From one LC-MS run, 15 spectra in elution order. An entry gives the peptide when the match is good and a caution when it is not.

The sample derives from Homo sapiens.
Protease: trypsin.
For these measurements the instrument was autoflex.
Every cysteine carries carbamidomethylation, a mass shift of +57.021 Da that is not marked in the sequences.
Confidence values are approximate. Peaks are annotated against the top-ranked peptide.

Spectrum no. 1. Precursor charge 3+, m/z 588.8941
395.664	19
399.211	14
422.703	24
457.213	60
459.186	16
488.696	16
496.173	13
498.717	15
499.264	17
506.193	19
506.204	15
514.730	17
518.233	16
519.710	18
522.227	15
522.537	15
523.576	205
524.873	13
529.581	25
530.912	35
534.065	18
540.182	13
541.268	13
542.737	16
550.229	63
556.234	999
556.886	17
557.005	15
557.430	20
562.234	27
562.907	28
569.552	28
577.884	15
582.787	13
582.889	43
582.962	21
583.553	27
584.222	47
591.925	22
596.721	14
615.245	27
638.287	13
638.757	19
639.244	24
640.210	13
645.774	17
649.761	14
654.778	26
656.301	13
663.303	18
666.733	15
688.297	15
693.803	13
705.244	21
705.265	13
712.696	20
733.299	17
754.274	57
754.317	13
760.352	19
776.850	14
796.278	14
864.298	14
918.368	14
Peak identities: y3 at 399.211; y6 at 688.297; y7++ at 422.703; y8++ at 506.204; b4 at 540.182; b5 at 639.244; b6 at 754.274; b10++ at 640.210; y8-H3PO4++ at 457.213; y9-H3PO4++ at 514.730; b5-H3PO4 at 541.268; b6-H3PO4 at 656.301; parent-H3PO4+++ at 556.234; parent-H2O+++ at 582.889
Likeliest peptide: S(+79.97)RESVDS(+79.97)RDSSHSR, likely; else SRES(+79.97)VDS(+79.97)RDSSHSR, unlikely
The fragments leave the site open.

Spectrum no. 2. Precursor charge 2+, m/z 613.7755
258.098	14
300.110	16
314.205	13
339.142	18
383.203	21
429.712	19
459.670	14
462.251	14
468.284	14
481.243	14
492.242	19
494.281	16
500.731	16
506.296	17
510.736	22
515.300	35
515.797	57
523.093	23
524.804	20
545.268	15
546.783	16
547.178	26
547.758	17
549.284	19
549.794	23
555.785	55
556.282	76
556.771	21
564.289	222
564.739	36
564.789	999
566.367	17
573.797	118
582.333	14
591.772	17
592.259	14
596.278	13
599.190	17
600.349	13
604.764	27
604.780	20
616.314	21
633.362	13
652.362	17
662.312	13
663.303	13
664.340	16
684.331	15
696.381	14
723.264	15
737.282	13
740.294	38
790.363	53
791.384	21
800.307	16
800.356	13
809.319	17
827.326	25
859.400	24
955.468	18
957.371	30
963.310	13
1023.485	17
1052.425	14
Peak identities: y5 at 616.314; y7 at 790.363; y8 at 957.371; b6 at 740.294; b7 at 827.326; b9 at 1052.425; y3-NH3 at 383.203; y8-H3PO4 at 859.400; b6-NH3 at 723.264; b7-H2O at 809.319; parent-H3PO4++ at 564.789; parent-H2O++ at 604.780
Likeliest peptide: RLS(+79.97)SSESPQR, probable

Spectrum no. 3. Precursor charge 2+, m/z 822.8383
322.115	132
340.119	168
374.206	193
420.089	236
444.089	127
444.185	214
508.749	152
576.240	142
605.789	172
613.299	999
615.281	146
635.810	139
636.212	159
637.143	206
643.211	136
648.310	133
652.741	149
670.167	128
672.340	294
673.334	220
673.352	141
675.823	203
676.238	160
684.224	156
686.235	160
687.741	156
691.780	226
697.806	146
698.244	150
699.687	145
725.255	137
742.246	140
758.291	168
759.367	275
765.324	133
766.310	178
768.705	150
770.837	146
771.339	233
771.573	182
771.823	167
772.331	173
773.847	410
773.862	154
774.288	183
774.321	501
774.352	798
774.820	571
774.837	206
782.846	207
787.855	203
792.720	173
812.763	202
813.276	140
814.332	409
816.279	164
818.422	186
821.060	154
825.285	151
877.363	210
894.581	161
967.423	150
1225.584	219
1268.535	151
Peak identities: y7 at 672.340; y8 at 759.367; y13 at 1225.584; y13++ at 613.299; y15++ at 765.324; b3 at 420.089; b3-H3PO4 at 322.115; parent-H3PO4++ at 773.847; parent-NH3++ at 814.332
Likeliest peptide: DHS(+79.97)PPSQGSPGNSAAR, probable

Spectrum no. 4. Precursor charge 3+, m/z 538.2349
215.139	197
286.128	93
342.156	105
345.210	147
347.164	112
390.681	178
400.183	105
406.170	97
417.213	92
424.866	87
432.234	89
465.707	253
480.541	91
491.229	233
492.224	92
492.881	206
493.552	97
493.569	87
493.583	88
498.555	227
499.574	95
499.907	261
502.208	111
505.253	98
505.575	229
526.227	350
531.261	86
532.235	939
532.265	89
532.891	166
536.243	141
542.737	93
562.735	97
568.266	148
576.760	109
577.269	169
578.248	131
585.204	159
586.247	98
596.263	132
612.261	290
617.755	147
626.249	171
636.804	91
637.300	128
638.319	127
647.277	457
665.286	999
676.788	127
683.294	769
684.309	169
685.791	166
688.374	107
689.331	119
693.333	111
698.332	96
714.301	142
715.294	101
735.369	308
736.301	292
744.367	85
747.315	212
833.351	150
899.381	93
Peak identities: y3 at 345.210; y6 at 736.301; y7 at 833.351; y8++ at 465.707; y12++ at 685.791; b5 at 596.263; b6 at 683.294; b6++ at 342.156; b7++ at 390.681; b13++ at 747.315; y6-H3PO4 at 638.319; y7-H3PO4 at 735.369; y11-H2O++ at 612.261; y12-H3PO4++ at 636.804; y12-H2O++ at 676.788; y13-H3PO4++ at 693.333; b4-H2O at 491.229; b5-H2O at 578.248; b6-H2O at 665.286; b13-H3PO4++ at 698.332; a2 at 215.139; a5 at 568.266; parent-H3PO4+++ at 505.575; parent-H2O+++ at 532.235; y12-H3PO4++ isotope at 637.300
Likeliest peptide: EIEHSSPPSHS(+79.97)PKT, probable; else EIEHSSPPS(+79.97)HSPKT, unlikely
The fragments leave the site open.

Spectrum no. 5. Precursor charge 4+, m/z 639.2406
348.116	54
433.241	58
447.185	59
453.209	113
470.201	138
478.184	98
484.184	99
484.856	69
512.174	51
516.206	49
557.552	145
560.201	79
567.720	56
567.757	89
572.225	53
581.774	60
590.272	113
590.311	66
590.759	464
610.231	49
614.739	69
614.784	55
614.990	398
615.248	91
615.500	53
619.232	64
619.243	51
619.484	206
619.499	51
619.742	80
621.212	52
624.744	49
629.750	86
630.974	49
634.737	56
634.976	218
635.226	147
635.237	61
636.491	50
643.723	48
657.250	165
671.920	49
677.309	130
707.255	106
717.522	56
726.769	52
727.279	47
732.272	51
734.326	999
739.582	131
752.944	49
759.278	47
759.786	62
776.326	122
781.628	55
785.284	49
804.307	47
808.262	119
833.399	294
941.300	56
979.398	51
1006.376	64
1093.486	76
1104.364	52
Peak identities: y3 at 453.209; y4 at 590.272; y6 at 776.326; y7++ at 470.201; y11++ at 657.250; y12+++ at 484.184; y14+++ at 557.552; b8 at 941.300; b9 at 1104.364; b10++ at 621.212; b14++ at 808.262; b19+++ at 739.582; b9-H3PO4 at 1006.376; b10-H3PO4++ at 572.225; b14-H3PO4++ at 759.278; parent-H3PO4++++ at 614.739; parent-H2O++++ at 634.737; parent-NH3++++ at 634.976; parent-NH3++++ isotope at 635.226; b14-H3PO4++ isotope at 759.786
Likeliest peptide: NSDRS(+79.97)EDGYHSDGDYGEHDYR, possible; else NS(+79.97)DRSEDGYHSDGDYGEHDYR, possible
The fragments leave the site open.

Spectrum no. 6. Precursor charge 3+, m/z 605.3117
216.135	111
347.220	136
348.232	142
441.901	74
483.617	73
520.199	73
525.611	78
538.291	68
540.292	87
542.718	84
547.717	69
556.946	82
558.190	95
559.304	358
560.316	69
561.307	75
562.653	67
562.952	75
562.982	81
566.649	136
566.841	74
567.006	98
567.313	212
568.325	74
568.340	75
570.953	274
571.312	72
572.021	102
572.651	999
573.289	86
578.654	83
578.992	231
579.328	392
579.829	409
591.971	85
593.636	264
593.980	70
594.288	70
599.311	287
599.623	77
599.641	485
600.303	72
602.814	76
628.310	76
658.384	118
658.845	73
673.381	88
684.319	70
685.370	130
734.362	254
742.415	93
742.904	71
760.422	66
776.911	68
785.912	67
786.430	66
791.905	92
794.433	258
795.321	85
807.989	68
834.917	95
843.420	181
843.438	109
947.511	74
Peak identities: y5 at 559.304; y15++ at 843.420; b11++ at 628.310; b13++ at 734.362; y2-H2O at 216.135; y10-H3PO4++ at 540.292; y15-H3PO4++ at 794.433; y15-NH3++ at 834.917; b11-H3PO4++ at 579.328; b13-H3PO4++ at 685.370; parent-H3PO4+++ at 572.651; parent-H2O+++ at 599.311; parent-NH3+++ at 599.641; b11-H3PO4++ isotope at 579.829
Likeliest peptide: KGPTRPPRPST(+79.97)PDLSK, possible; else KGPTRPPRPS(+79.97)TPDLSK, unlikely; else KGPT(+79.97)RPPRPSTPDLSK, unlikely
The fragments leave the site open.

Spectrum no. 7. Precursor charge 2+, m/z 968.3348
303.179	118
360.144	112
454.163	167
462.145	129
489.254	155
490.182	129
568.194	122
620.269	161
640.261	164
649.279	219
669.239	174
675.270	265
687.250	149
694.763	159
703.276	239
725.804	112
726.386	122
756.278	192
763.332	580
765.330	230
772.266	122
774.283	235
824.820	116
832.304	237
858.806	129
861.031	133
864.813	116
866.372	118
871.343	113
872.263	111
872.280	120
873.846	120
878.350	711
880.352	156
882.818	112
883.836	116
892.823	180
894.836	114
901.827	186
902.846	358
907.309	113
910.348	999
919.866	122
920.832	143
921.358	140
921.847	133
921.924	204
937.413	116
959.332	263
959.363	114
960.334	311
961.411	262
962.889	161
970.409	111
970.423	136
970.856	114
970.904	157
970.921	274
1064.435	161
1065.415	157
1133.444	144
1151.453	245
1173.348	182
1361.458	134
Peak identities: y2 at 303.179; y3 at 489.254; y4 at 649.279; y6 at 763.332; y7 at 878.350; y9 at 1064.435; y10 at 1151.453; y11++ at 640.261; y13++ at 774.283; b5 at 490.182; b8 at 872.263; b11 at 1173.348; y10-H2O at 1133.444; y16-H2O++ at 901.827; b7-H3PO4 at 687.250; parent-H2O++ at 959.332
Likeliest peptide: DGTDTS(+79.97)QSGEDGGCWQR, probable; else DGTDT(+79.97)SQSGEDGGCWQR, unlikely
The fragments leave the site open.

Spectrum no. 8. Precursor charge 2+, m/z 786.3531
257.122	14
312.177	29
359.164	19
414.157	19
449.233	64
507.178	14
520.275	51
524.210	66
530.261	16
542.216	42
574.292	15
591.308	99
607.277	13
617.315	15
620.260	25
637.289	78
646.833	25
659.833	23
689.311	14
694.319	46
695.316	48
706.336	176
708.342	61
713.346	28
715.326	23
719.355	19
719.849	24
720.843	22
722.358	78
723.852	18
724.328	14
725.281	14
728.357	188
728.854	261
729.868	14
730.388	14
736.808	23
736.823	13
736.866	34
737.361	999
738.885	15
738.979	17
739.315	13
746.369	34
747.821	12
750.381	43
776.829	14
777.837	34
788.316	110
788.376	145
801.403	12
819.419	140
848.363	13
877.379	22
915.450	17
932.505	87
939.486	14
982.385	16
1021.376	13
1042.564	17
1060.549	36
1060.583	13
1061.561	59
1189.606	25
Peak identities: y2 at 312.177; y3 at 449.233; y4 at 520.275; y5 at 591.308; y6 at 706.336; y7 at 819.419; y8 at 932.505; y9 at 1060.549; y10 at 1189.606; y5-NH3 at 574.292; y6-NH3 at 689.311; y7-H2O at 801.403; y9-H2O at 1042.564; b4-H3PO4 at 414.157; b5-H3PO4 at 542.216; b7-H2O at 848.363; parent-H3PO4++ at 737.361; parent-NH3++ at 777.837
Likeliest peptide: S(+79.97)SQEQLLDAAHHR, possible; else SS(+79.97)QEQLLDAAHHR, possible
The fragments leave the site open.

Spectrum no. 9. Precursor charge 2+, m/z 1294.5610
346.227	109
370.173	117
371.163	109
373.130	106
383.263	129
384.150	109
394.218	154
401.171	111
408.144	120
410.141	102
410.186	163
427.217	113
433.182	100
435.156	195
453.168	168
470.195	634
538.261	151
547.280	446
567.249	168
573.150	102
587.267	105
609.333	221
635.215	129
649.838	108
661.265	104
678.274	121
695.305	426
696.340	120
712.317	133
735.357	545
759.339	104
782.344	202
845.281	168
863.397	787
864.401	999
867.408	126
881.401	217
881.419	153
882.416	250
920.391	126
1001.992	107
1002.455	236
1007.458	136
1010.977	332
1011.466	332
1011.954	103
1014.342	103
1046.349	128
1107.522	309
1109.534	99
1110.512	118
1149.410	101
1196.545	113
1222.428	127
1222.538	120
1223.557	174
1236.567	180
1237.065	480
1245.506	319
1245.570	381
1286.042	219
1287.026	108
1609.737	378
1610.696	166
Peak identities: y5 at 547.280; y7 at 735.357; y8 at 864.401; y11 at 1107.522; y12 at 1222.538; y17 at 1609.737; y21++ at 1010.977; b4 at 401.171; y21-NH3++ at 1002.455; y23-H3PO4++ at 1109.534; b4-NH3 at 384.150; b5-H3PO4 at 470.195; b6-H3PO4 at 567.249; b7-H3PO4 at 695.305; b8-H3PO4 at 782.344; b9-H3PO4 at 881.419; parent-H3PO4++ at 1245.570; parent-NH3++ at 1286.042
Likeliest peptide: SANQS(+79.97)PQSVGSSGVDSGVESTSDGLR, probable

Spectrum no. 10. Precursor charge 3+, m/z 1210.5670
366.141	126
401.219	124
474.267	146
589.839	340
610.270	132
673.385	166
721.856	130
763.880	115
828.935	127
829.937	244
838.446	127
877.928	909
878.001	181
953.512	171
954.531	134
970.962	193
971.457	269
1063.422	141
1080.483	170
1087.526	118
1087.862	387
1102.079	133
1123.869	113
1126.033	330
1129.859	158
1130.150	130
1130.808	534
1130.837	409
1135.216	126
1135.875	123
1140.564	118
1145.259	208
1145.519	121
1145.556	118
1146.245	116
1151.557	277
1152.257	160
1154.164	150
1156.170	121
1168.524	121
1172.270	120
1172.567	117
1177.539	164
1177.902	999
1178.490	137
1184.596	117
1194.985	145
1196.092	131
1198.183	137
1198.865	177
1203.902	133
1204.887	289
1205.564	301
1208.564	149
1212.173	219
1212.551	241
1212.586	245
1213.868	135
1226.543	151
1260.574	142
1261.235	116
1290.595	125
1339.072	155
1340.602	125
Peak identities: y3 at 401.219; y8 at 953.512; y10++ at 589.839; y12++ at 721.856; y15++ at 877.928; y17++ at 970.962; b22++ at 1226.543; b24++ at 1339.072; y7-H2O at 838.446; y13-NH3++ at 763.880; y15-H3PO4++ at 828.935; b22-H3PO4++ at 1177.539; parent-H3PO4+++ at 1177.902; parent-NH3+++ at 1204.887; y17++ isotope at 971.457
Likeliest peptide: WGQPPS(+79.97)PTPVPRPPDADPNTPS(+79.97)PKPLEGRPER, possible; else WGQPPSPT(+79.97)PVPRPPDADPNTPS(+79.97)PKPLEGRPER, unlikely
The fragments leave the site open.

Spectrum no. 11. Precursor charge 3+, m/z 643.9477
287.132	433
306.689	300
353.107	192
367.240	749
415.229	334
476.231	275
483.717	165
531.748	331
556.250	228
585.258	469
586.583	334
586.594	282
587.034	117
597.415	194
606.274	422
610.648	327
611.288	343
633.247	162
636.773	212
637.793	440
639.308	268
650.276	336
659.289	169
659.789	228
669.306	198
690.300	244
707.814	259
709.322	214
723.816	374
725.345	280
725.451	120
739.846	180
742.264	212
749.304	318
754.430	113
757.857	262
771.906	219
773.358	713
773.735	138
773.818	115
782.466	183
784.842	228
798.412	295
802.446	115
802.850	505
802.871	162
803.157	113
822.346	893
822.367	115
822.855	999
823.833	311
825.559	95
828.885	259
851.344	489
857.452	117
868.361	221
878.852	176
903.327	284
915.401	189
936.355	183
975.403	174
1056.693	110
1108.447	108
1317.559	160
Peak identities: y3 at 415.229; y5 at 742.264; y7 at 936.355; y12++ at 773.818; y13++ at 822.346; b3 at 287.132; b14++ at 851.344; y13-H3PO4++ at 773.358; b13-H3PO4++ at 709.322; b13-H2O++ at 749.304; parent-H3PO4+++ at 611.288; PLR internal at 367.240; y13++ isotope at 822.855
Likeliest peptide: SAQPLRPEDGHCS(+79.97)WPL, probable

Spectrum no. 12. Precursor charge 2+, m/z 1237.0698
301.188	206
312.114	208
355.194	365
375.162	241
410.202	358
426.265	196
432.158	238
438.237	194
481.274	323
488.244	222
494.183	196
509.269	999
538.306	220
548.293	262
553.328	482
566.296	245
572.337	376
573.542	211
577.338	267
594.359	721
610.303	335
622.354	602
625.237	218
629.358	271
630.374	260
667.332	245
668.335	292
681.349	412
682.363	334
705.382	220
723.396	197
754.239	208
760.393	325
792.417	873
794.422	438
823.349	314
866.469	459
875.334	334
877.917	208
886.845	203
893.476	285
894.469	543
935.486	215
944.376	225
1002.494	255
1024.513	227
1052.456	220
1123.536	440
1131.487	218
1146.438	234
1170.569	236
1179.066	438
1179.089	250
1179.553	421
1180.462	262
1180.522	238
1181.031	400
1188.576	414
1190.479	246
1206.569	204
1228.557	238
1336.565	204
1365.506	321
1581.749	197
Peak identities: y6 at 572.337; y7 at 629.358; y8 at 792.417; y9 at 893.476; y10 at 1024.513; y24++ at 1180.522; b4 at 355.194; b7 at 622.354; b8 at 723.396; y16-H3PO4 at 1581.749; b8-H2O at 705.382; a7 at 594.359; parent-NH3++ at 1228.557; PGSPA internal at 410.202; PGSPAV internal at 509.269; y24++ isotope at 1181.031
Likeliest peptide: IPGSPAVTAAS(+79.97)SNTDMTYGGLASPK, unlikely; else IPGSPAVTAASS(+79.97)NTDMTYGGLASPK, unlikely; else IPGSPAVTAASSNT(+79.97)DMTYGGLASPK, unlikely
The fragments leave the site open.

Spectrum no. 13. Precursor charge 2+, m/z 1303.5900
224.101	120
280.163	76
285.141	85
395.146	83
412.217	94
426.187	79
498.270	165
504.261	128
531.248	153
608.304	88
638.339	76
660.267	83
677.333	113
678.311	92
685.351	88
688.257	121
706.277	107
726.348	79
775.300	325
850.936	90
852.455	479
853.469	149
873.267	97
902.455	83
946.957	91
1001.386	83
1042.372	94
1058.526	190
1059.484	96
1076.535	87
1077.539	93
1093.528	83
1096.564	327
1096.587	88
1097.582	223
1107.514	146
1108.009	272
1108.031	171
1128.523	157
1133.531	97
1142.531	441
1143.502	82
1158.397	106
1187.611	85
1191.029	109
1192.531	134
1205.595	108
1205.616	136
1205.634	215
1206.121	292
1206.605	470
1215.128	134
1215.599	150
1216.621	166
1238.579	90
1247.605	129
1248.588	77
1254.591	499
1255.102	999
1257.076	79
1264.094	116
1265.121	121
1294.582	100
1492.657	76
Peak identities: y4 at 498.270; y8 at 852.455; y10 at 1096.587; y19++ at 1107.514; y20++ at 1191.029; b6 at 706.277; b7 at 873.267; y19-H3PO4++ at 1058.526; b6-H3PO4 at 608.304; b6-H2O at 688.257; b7-H3PO4 at 775.300; b9-H3PO4 at 1001.386; parent-H3PO4++ at 1254.591; parent-H2O++ at 1294.582; y19++ isotope at 1108.009; parent-H3PO4++ isotope at 1255.102
Likeliest peptide: KPS(+79.97)PSES(+79.97)PEPWKPFPAVSPEPR, probable

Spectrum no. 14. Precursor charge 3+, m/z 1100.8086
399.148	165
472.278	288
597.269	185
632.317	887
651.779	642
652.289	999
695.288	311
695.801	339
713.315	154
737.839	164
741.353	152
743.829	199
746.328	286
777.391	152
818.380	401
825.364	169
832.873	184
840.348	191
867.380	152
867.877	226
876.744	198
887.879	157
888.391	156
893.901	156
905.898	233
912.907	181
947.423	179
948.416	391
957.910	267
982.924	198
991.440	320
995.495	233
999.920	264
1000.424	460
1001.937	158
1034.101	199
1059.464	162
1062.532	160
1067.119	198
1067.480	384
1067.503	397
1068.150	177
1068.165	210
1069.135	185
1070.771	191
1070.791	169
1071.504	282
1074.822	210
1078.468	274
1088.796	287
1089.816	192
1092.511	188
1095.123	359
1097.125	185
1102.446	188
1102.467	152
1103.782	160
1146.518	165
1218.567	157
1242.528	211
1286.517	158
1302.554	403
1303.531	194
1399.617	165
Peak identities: y5 at 632.317; y7 at 818.380; y8 at 947.423; y11 at 1302.554; y11++ at 651.779; y12++ at 695.288; y16++ at 948.416; b10 at 1146.518; b16++ at 905.898; b18++ at 999.920; b15-NH3++ at 832.873; parent-H3PO4+++ at 1068.150; parent-NH3+++ at 1095.123; b18++ isotope at 1000.424
Likeliest peptide: KISS(+79.97)ESFSSLGSDYLETSPEEEGECPLSR, unlikely; else KISSES(+79.97)FSSLGSDYLETSPEEEGECPLSR, unlikely; else KIS(+79.97)SESFSSLGSDYLETSPEEEGECPLSR, unlikely; else KISSESFS(+79.97)SLGSDYLETSPEEEGECPLSR, unlikely
The fragments leave the site open.

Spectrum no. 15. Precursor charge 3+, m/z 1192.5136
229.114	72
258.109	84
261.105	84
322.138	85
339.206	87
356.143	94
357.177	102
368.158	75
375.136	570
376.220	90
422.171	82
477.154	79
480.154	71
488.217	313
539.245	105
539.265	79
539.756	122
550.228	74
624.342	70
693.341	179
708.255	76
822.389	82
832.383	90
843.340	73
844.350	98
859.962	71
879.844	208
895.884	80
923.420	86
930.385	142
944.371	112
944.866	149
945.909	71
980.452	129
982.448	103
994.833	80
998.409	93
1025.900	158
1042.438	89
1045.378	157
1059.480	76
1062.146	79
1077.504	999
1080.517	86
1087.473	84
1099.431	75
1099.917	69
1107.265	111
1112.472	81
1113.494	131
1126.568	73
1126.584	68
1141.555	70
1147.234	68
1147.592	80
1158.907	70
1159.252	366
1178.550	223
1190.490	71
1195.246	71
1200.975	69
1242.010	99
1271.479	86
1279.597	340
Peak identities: y3 at 376.220; y6 at 693.341; y7 at 822.389; y8 at 923.420; y9 at 980.452; y10 at 1077.504; y11 at 1178.550; y12 at 1279.597; b3 at 375.136; b4 at 488.217; b8 at 930.385; y10-H2O at 1059.480; QE internal at 258.109; PEE internal at 356.143; QDL internal at 357.177
Likeliest peptide: MQDLPEESSLEY(+79.97)QQEYFVTTPGTETSETQK, possible; else MQDLPEESSLEYQQEY(+79.97)FVTTPGTETSETQK, unlikely; else MQDLPEESS(+79.97)LEYQQEYFVTTPGTETSETQK, unlikely
The fragments leave the site open.